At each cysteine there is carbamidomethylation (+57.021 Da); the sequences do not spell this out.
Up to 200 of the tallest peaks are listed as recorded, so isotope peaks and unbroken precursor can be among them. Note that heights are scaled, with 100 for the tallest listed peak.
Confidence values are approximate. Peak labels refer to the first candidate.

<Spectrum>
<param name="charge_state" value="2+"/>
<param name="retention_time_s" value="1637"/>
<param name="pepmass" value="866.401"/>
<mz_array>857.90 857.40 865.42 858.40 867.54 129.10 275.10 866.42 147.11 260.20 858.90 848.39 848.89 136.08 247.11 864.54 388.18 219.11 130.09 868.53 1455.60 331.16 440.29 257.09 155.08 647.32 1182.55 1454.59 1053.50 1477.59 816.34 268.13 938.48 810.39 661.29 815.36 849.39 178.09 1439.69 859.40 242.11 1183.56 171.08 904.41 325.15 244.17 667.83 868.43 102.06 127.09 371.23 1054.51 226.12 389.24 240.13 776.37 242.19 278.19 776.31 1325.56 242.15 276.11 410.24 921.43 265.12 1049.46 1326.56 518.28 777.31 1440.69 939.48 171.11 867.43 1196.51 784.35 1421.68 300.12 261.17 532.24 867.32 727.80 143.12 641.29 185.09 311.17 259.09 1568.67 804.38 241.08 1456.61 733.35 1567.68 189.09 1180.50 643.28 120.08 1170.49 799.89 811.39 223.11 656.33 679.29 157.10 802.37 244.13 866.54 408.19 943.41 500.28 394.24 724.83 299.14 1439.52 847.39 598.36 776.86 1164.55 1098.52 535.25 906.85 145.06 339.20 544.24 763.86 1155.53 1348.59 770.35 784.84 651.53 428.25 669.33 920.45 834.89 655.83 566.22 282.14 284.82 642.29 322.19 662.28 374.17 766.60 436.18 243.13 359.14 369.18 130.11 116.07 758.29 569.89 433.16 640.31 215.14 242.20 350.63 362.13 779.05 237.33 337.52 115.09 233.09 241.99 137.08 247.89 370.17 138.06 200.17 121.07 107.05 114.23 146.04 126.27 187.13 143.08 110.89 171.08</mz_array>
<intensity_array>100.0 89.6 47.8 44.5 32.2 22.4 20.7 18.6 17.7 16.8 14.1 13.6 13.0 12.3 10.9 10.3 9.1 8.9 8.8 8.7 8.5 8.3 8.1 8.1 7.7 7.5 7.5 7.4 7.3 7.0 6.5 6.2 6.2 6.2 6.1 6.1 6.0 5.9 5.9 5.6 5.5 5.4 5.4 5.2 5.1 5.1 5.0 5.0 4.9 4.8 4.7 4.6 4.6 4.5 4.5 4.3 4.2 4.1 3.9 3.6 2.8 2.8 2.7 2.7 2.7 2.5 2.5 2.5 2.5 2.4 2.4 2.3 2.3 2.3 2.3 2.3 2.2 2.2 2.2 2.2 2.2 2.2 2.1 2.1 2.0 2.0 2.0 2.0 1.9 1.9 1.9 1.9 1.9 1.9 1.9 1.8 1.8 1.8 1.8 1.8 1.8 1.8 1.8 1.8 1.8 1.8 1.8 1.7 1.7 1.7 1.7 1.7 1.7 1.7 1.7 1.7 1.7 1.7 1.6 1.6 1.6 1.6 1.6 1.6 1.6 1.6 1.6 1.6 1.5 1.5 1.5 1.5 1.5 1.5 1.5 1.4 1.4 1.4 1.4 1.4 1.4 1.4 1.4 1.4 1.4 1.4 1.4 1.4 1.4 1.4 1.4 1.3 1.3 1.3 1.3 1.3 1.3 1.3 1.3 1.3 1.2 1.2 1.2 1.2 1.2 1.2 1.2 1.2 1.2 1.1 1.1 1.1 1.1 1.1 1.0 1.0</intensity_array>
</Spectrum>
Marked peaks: 857.90 is precursor-18^2 isotope, 857.40 is precursor-18^2, 858.40 is precursor-18^2 2nd isotope, 129.10 is y1-18, 275.10 is b2-18, 147.11 is y1, 260.20 is y2, 858.90 is precursor-18^2 3rd isotope, 136.08 is imm Y, 130.09 is y1-17, 1455.60 is b11-18 isotope, 647.32 is y5, 1182.55 is y9, 1454.59 is b11-18, 1053.50 is y8, 938.48 is y7, 810.39 is y6, 661.29 is b5-18, 178.09 is a1, 1439.69 is y11, 1183.56 is y9 isotope, 904.41 is b7-18, 102.06 is imm E, 371.23 is y3-18, 1054.51 is y8 isotope, 389.24 is y3, 242.19 is y2-18, 776.31 is b6-18, 1325.56 is b10-18, 276.11 is b2-18 isotope, 265.12 is a2, 1326.56 is b10-18 isotope, 518.28 is y4, 777.31 is b6-18 isotope, 1440.69 is y11 isotope, 939.48 is y7 isotope, 1196.51 is b9-18, 784.35 is b12-18^2, 1421.68 is y11-18, 532.24 is b4-18, 727.80 is b11-18^2, 259.09 is int(EE), 1568.67 is b12-18 isotope, 241.08 is int(EE-18), 1456.61 is b11-18 2nd isotope, 1567.68 is b12-18, 811.39 is y6 isotope, 656.33 is y10^2 isotope, 679.29 is b5, 244.13 is int(DK), 1164.55 is y9-18, 763.86 is y12^2, 784.84 is b12-17^2, 655.83 is y10^2, 243.13 is int(EI), 130.11 is y1-18 isotope, 215.14 is int(EI-28), 137.08 is imm Y isotope
Likeliest peptide: (ac)-YSEKEDKYEEEIK (confidence 0.99)
PTMs: acetylation on the N-terminus
Elemental formula: C76H114N16O30
Calculated monoisotopic mass: 1730.7887 Da
Share of listed intensity explained: 54%
Backbone bonds with an ion: 12 of 12
Species: Homo sapiens
Measured neutral mass: 1730.787 Da

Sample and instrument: Species sampled: Homo sapiens. Sample details: strain: SH-SY5Y; material: cells; genotype: tetracycline-inducible TrkA expression, induced; treatment: NGF, unstimulated control (SILAC mix); method: Q Exactive, triple SILAC labelling; extract: whole proteome, fractionated; silac time points: 0, 24, 48 h; fraction: F9. The peptides come from proteins digested with trypsin. The peptide ions were fragmented by HCD.